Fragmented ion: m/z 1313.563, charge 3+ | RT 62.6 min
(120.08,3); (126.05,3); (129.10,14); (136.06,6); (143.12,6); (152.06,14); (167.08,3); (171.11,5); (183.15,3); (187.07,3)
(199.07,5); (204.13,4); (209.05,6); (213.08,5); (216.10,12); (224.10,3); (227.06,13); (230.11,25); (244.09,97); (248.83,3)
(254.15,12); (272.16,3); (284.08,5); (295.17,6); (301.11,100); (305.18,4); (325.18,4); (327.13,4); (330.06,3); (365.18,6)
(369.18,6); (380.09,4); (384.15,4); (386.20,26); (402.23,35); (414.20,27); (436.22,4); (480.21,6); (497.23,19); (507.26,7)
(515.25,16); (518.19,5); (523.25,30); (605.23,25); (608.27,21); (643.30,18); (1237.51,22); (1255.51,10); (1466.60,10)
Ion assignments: 204.13 is y2 | 305.18 is y3 | 402.23 is y4 | 1466.60 is y13 | 244.09 is b2 | 301.11 is b3 | 414.20 is b4 | 515.25 is b5 | 643.30 is b6 | 129.10 is y1-H2O | 1255.51 is y12-H3PO4 | 227.06 is b2-NH3 | 284.08 is b3-NH3 | 497.23 is b5-H2O | 216.10 is a2 | 386.20 is a4 | 143.12 is internal GI-CO | 171.11 is internal GI | 187.07 is internal EG | 213.08 is internal PD | 230.11 is internal TQ | 254.15 is internal GIT-H2O | 272.16 is internal GIT | 380.09 is internal PDS(+79.97) | 518.19 is internal PM(+15.99)GTD | 605.23 is internal PDS(+79.97)PK | 120.08 is immonium F
Matches:
  NEGITQPLPDS(+79.97)PKPM(+15.99)GTDQAIDALSSDFTC(+57.02)SS(+79.97)PTGK (about even)
  NEGITQPLPDS(+79.97)PKPM(+15.99)GTDQAIDALSSDFTC(+57.02)S(+79.97)SPTGK (less likely)
Neutral mass: 3937.667 Da

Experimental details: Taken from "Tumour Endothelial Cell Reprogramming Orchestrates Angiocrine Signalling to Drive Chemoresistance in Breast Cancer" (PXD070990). Sample from Mus musculus. Sample conditions: strain: MMTV-PyMT tumour-derived cancer cells; material: cultured tumour epithelial cells; time: 2 days; extract: phosphopeptides (TiO2 enrichment). Digestion was done with trypsin. Spectra were acquired on Q Exactive.